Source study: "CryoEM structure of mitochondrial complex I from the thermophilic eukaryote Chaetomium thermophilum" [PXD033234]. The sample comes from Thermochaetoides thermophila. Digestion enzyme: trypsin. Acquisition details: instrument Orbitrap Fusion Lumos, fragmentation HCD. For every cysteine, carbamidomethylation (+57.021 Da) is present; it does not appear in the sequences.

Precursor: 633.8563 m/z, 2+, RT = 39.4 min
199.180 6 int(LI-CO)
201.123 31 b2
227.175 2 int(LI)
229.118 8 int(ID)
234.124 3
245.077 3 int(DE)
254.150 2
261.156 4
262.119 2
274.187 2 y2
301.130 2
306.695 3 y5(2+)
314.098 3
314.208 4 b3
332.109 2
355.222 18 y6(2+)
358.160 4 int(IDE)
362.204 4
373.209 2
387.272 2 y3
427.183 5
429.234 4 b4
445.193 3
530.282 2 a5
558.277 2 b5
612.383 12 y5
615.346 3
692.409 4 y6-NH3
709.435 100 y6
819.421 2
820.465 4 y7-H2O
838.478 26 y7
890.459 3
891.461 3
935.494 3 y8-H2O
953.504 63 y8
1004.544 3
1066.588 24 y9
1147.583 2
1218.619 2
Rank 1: SLIDEPPQLVR
Estimated confidence: 99%
Runners-up: -
Elemental formula: C56H95N15O18 | Precursor error: +0.1 ppm | Intensity explained: 87% | Cleavages seen: 7 of 10 | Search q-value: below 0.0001 | Organism: Chaetomium thermophilum | Neutral mass: 1265.698 Da | Order not fixed by the main ion series: S1-L2, P7-Q8, V10-R11